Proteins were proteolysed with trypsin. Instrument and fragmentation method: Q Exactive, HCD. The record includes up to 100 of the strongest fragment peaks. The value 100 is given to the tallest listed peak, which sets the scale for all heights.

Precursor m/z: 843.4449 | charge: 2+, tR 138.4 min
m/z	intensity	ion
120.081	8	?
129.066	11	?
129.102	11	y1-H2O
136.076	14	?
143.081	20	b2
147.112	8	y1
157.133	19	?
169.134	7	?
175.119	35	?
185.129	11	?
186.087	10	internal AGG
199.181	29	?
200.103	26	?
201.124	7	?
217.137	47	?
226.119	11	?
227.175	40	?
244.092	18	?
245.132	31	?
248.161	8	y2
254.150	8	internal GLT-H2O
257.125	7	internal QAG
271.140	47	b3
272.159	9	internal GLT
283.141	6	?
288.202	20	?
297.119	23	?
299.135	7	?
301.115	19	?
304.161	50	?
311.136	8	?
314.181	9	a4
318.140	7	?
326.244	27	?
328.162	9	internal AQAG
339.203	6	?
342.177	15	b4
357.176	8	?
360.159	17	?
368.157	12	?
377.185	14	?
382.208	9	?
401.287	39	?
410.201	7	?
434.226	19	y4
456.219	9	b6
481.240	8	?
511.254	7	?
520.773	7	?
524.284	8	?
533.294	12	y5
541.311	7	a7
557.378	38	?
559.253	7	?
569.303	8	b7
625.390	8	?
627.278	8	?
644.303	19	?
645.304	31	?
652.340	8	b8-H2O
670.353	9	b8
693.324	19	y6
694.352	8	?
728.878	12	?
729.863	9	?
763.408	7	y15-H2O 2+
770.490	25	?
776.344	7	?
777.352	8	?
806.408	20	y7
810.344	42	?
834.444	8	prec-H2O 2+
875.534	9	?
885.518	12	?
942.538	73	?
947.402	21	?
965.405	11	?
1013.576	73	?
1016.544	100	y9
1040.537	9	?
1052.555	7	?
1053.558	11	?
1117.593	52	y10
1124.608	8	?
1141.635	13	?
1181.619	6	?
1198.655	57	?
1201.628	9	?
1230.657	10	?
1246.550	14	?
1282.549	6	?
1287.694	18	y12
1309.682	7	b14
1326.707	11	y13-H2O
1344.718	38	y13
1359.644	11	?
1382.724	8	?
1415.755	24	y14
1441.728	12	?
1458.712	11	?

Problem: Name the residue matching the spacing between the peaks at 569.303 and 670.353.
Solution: Spacing 101.050 -> threonine (T), residue mass 101.048.

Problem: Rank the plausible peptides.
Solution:
1) AAQAGGLTPILC(cam)VGETK, very high

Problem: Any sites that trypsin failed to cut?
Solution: There are none.